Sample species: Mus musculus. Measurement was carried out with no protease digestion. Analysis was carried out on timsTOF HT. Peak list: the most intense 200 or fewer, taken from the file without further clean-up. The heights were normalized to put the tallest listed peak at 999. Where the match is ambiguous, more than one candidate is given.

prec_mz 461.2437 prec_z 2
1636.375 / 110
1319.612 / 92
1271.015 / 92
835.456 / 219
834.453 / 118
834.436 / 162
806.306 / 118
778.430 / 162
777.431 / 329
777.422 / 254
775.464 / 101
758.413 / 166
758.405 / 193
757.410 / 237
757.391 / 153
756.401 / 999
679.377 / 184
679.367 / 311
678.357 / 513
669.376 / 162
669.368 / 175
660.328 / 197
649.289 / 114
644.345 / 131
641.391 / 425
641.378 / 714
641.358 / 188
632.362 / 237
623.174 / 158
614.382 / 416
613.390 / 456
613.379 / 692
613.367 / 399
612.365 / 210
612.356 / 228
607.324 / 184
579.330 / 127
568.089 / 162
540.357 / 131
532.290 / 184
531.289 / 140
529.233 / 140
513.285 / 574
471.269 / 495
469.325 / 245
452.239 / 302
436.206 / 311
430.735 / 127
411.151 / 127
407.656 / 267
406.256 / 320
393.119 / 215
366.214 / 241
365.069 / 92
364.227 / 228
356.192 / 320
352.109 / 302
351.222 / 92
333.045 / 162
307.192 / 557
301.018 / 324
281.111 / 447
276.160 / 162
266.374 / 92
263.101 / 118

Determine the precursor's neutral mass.
The neutral mass is 920.473 Da, from (m/z − 1.00728) × 2.

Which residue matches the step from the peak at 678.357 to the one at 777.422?
Measured gap 99.065 versus residue mass 99.068: a match to valine (V).

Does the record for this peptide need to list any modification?
Negative.

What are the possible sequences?
SGVARGIDF (very high, 99%)

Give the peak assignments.
263.101  y2-H2O
281.111  y2
452.239  precursor-H2O^2
471.269  b5
607.324  y5
613.379  a7
614.382  a7 13C
641.378  b7
678.357  y6
756.401  b8
757.410  b8 13C
758.413  b8 13C2
777.422  y7
778.430  y7 13C
834.453  y8

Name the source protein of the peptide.
Probable ATP-dependent RNA helicase DDX56 (Ddx56, Q9D0R4), residues 343 to 351.

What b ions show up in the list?
b5, b7 and b8.